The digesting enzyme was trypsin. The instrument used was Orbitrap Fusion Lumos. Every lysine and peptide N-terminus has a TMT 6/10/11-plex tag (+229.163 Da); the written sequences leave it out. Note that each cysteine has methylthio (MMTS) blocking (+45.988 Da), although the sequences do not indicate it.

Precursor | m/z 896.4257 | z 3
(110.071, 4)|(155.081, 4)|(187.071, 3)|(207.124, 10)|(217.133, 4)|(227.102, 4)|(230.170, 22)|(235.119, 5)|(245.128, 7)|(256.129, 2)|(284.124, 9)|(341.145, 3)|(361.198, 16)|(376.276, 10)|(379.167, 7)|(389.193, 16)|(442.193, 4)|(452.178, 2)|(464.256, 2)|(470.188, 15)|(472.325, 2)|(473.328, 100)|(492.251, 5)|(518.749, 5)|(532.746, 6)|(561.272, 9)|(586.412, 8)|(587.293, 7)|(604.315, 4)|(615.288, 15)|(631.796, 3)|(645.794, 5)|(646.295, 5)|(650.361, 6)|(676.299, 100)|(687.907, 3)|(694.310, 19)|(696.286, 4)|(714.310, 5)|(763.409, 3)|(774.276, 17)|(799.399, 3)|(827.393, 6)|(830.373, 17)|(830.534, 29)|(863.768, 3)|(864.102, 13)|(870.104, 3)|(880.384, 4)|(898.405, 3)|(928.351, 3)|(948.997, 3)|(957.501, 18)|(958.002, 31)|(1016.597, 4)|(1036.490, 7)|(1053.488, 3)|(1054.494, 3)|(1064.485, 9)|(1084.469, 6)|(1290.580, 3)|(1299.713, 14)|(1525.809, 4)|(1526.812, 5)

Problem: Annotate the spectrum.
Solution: 376.276 y1 +K | 473.328 y2 +P | 586.412 y3 +I | 830.534 y5 +PF | 1016.597 y7 +GE | 1299.713 y10 +PGE | 650.361 y10²⁺ | 1525.809 y12 +PE | 763.409 y12²⁺ | 957.501 y16²⁺ | 379.167 b1 +C | 492.251 b2 +L | 774.276 b4 +S[Phospho]D | 928.351 b6 +PG | 561.272 b3-H3PO4 | 676.299 b4-H3PO4 | 830.373 b6-H3PO4 | 1064.485 b8-H3PO4 | 532.746 b8-H3PO4²⁺ | 1290.580 b10-H3PO4 | 645.794 b10-H3PO4²⁺ | 880.384 b15-H3PO4²⁺ | 464.256 a2 | 863.768 precursor-H3PO4³⁺ | 155.081 int. PG | 187.071 int. GE | 207.124 int. PH-CO | 217.133 int. PF-CO | 227.102 int. PE | 235.119 int. PH | 245.128 int. PF | 284.124 int. EPG | 341.145 int. PGEG | 389.193 int. PGPH | 470.188 int. PGEGE | 615.288 int. PGPHPE | 110.071 immonium H | 230.170 cleaved tag | 646.295 b10-H3PO4²⁺ iso1 | 958.002 y16²⁺ iso1 | 1526.812 y12 iso1

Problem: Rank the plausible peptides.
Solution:
1. CLS[Phospho]DPGPHPEPGEGEPFIPK (99%)

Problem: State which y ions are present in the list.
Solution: y1, y2, y3, y5, y7, y10, y12 and y16.

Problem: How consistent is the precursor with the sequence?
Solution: m/z (calc) = 896.4265; error = -0.9 ppm.

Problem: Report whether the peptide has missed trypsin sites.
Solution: Missed cleavages: none.